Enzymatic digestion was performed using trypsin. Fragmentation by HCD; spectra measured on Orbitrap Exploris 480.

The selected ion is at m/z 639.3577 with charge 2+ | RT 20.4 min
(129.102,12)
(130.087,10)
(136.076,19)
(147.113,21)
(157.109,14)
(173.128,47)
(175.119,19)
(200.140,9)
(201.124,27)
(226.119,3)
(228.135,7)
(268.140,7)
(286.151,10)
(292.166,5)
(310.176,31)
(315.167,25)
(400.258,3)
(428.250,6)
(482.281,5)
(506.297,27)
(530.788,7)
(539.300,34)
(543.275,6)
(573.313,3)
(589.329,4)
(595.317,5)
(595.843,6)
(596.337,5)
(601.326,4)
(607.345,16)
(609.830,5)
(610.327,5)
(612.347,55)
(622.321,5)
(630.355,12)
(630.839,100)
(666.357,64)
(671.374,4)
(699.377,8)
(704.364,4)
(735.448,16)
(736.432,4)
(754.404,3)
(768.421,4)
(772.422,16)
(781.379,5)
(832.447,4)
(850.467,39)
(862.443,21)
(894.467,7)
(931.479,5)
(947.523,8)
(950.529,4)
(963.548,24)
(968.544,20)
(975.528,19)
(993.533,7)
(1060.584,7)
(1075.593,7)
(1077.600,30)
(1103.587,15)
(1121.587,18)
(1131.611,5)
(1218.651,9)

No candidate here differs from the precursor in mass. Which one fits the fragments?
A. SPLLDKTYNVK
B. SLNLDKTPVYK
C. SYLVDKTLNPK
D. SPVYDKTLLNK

Best fit: B

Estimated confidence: 99%
Peak labels:
| m/z | ion |
|---|---|
| 147.11 | y1 |
| 310.18 | y2 |
| 506.30 | y4 |
| 607.35 | y5 |
| 735.45 | y6 |
| 850.47 | y7 |
| 963.55 | y8 |
| 482.28 | y8++ |
| 1077.60 | y9 |
| 539.30 | y9++ |
| 595.84 | y10++ |
| 201.12 | b2 |
| 315.17 | b3 |
| 428.25 | b4 |
| 543.28 | b5 |
| 671.37 | b6 |
| 772.42 | b7 |
| 968.54 | b9 |
| 1131.61 | b10 |
| 129.10 | y1-H2O |
| 130.09 | y1-NH3 |
| 292.17 | y2-H2O |
| 589.33 | y5-H2O |
| 832.45 | y7-H2O |
| 530.79 | y9-NH3++ |
| 754.40 | b7-H2O |
| 950.53 | b9-H2O |
| 173.13 | a2 |
| 400.26 | a4 |
| 630.36 | p-H2O++ |
| 630.84 | p-NH3++ |
| 200.14 | int LN-CO |
| 228.14 | int LN |
| 136.08 | immonium Y |